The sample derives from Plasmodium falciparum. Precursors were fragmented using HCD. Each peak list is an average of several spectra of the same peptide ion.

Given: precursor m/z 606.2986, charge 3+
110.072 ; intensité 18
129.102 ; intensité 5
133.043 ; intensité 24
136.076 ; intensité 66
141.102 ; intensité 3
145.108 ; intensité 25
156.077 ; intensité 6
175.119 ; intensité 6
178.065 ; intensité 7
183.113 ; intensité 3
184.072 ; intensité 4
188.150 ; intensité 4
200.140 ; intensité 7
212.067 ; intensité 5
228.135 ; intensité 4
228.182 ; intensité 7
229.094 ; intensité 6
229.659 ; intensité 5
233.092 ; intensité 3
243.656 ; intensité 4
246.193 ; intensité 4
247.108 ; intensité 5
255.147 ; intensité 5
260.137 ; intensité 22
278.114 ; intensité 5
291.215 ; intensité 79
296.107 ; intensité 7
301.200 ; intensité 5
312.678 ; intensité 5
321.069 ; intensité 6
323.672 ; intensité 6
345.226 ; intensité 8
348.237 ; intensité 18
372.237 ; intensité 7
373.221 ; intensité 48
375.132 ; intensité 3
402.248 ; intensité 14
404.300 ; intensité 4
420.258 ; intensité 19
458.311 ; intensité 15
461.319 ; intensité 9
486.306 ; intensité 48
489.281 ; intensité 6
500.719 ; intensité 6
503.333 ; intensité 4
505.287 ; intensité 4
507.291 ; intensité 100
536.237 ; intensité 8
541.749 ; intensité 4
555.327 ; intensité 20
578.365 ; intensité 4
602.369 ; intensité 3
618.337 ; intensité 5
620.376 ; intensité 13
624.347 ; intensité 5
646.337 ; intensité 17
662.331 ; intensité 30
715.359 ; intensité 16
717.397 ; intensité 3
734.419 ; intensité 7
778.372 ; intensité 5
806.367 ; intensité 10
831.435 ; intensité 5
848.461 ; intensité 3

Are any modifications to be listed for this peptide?
Yes, the peptide is modified: an iTRAQ 4-plex tag on the N-terminus, carbamidomethylation on C4, carbamidomethylation on C5 and an iTRAQ 4-plex tag on K12.

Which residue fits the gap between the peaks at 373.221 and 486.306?
The gap is 113.085, which matches leucine or isoleucine (L/I), residue mass 113.084.

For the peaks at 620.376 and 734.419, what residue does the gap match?
The two peaks differ by 114.043; this matches asparagine (N), residue mass 114.043.

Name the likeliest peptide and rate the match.
(itraq4)-DLIC(cam)C(cam)YNNISEK(itraq4)
Match confidence: 0.99
Next best: n/a

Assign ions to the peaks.
133.04 immonium C(cam) | 136.08 immonium Y | 145.11 cleaved tag | 200.14 internal NI-CO | 228.14 internal NI | 229.09 internal NN | 260.14 b1 | 278.11 internal YN | 291.22 y1 | 321.07 internal C(cam)C(cam) | 345.23 a2 | 373.22 b2 | 402.25 y2-H2O | 420.26 y2 | 458.31 a3 | 486.31 b3 | 489.28 y3-H2O | 507.29 y3 | 602.37 y4-H2O | 618.34 a4 | 620.38 y4 | 646.34 b4 | 717.40 y5-NH3 | 734.42 y5 | 778.37 a5 | 806.37 b5 | 831.44 y6-NH3 | 848.46 y6

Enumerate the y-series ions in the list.
y1, y2, y3, y4, y5 and y6.